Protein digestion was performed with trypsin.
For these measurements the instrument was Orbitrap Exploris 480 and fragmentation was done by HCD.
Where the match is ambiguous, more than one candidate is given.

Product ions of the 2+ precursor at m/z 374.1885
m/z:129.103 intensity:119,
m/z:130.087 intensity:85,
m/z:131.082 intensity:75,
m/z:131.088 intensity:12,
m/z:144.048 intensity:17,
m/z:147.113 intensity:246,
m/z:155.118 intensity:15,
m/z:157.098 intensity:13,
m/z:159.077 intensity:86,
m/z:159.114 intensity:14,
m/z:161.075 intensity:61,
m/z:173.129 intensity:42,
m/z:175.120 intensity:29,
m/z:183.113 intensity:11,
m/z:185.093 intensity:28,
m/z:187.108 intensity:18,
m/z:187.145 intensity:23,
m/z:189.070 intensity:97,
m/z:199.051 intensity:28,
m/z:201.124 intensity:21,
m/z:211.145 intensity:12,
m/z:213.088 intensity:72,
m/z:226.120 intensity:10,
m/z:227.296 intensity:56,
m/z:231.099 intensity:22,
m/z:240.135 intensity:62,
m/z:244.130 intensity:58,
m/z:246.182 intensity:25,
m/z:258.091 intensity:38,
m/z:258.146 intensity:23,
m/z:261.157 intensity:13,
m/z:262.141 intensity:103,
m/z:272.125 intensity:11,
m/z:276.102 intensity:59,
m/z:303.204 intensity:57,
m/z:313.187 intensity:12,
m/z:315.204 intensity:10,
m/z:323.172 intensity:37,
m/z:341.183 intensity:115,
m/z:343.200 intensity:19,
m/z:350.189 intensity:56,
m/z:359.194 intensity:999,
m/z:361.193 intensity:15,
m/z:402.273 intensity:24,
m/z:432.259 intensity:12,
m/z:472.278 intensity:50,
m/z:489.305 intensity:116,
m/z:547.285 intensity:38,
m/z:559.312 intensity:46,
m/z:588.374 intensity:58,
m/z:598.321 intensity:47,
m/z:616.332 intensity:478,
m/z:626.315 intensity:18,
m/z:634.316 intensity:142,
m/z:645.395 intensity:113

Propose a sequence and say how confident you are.
- MGSIPDK | 99%

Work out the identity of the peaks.
- y1-H2O, 129.10
- y1-NH3, 130.09
- y1-NH3 isotope, 131.09
- y1, 147.11
- a2, 161.08
- internal-SI-CO, 173.13
- internal-SI-H2O, 183.11
- internal-PD-CO, 185.09
- b2, 189.07
- internal-SI, 201.12
- internal-IP, 211.15
- internal-PD, 213.09
- internal-GSI-H2O, 240.14
- y2-H2O, 244.13
- b3-H2O, 258.09
- internal-GSI, 258.15
- y2, 262.14
- b3, 276.10
- y3-H2O, 341.18
- y3, 359.19
- y4, 472.28
- y5, 559.31
- y6-H2O, 598.32
- y6, 616.33